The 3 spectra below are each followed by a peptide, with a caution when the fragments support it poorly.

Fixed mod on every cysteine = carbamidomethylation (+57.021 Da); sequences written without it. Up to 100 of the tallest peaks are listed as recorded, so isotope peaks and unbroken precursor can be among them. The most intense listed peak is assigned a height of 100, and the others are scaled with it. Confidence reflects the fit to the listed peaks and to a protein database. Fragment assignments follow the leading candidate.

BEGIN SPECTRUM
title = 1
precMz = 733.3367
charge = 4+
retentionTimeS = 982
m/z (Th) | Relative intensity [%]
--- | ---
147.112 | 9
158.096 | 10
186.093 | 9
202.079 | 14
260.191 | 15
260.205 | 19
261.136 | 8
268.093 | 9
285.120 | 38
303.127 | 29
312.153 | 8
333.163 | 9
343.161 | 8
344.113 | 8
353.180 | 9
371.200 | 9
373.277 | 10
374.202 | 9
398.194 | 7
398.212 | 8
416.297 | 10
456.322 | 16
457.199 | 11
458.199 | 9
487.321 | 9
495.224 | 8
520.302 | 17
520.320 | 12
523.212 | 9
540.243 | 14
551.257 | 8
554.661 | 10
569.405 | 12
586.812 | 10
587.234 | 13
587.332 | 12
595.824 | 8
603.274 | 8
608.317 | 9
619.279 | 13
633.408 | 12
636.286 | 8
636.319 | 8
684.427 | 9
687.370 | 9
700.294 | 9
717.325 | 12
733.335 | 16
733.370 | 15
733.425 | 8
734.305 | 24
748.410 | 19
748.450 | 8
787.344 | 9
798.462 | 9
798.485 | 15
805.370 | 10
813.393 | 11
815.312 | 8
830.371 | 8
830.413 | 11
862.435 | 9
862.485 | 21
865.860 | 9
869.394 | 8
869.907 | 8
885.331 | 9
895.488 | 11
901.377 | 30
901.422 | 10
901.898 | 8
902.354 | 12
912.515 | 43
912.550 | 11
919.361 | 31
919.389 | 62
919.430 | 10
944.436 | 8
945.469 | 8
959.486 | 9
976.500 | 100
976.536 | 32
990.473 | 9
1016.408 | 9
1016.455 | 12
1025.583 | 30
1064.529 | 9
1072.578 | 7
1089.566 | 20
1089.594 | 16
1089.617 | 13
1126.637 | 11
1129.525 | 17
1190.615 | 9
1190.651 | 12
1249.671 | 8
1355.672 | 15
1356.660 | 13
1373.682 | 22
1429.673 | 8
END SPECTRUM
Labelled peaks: 147.112: y1 +K; 260.191: y2 +L; 487.321: y5 +AGV; 1064.529: y10; 919.389: b8; 1016.455: b9 +P; 1129.525: b10 +L; 787.344: b7-NH3; 901.377: b8-H2O; 902.354: b8-NH3; 733.335: parent++++
Possible peptides:
1) NAFERGEDPLAGDQNDHDM[Oxidation]DSIAGVLK (60%)

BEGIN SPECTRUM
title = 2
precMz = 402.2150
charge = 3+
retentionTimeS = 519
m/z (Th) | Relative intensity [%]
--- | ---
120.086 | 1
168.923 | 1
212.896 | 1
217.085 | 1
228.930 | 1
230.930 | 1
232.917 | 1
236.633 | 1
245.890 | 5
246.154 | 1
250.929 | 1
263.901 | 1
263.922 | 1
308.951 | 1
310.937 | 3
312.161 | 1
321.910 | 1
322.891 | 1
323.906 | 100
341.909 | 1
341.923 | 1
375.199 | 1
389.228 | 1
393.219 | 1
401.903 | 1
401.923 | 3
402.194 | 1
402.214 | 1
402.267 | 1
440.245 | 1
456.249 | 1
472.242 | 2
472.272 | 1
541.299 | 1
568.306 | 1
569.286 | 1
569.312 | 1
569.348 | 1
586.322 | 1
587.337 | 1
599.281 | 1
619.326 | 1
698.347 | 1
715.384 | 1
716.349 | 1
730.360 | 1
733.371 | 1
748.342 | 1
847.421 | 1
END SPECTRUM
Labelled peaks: 246.154: y2 +AR; 375.199: y3 +E; 472.242: y4 +P; 236.633: y4++; 619.326: y5 +F; 847.421: y7 +VE; 586.322: b5; 730.360: y6-H2O; 440.245: b4-NH3; 568.306: b5-H2O; 569.286: b5-NH3; 715.384: b6-H2O; 716.349: b6-NH3; 402.214: parent+++
Possible peptides:
1) QTKVEFPEAR (90%)
PTMs: none | Error: -1.3 ppm

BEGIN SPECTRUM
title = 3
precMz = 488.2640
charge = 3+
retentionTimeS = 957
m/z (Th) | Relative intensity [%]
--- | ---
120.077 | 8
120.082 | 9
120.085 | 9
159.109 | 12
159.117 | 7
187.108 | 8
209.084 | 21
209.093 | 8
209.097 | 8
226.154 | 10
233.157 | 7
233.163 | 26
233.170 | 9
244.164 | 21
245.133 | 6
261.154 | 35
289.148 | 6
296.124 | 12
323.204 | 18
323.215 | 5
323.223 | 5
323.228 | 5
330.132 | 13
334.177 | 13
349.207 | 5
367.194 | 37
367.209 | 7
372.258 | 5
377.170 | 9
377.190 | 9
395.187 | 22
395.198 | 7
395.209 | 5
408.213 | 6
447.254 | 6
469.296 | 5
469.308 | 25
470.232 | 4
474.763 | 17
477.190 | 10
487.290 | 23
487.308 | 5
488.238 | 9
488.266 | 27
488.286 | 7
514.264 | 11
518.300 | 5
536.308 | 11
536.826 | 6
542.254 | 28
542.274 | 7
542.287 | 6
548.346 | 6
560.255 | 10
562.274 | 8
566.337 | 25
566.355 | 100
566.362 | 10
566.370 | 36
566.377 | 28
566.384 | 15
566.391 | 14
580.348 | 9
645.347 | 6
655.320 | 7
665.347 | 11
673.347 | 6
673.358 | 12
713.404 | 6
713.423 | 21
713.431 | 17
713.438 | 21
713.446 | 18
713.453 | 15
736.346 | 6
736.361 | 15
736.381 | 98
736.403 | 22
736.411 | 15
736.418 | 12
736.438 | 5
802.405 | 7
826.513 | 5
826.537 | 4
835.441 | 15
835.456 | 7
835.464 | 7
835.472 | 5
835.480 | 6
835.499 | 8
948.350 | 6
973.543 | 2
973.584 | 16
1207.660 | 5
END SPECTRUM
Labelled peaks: -
Possible peptides: none found

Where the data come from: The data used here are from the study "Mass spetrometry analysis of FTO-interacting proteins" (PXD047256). Biological source: Mus musculus. The study examines how O-GlcNAcylation of the m6A demethylase FTO controls its TRIM21-mediated ubiquitination and degradation and thereby macrophage inflammatory responses in sepsis. Mass spectrometry was used to identify proteins co-immunoprecipitated with FTO from mouse bone marrow-derived macrophages with or without LPS stimulation; this deposit holds one run. BMDMs (PBS or LPS 1 µg/mL, 12 h) lysed in RIPA with PMSF; anti-FTO immunoprecipitation with protein A/G magnetic beads; SDS-PAGE, excised bands in-gel digested; LC-MS/MS on TripleTOF 5600+; ProteinPilot search. Recorded for this sample: material: bone marrow-derived macrophages; treatment: lipopolysaccharide (LPS); extract: anti-FTO immunoprecipitation, SDS-PAGE gel band. The digesting enzyme was trypsin. The mass spectrometer used for acquisition was TripleTOF 5600.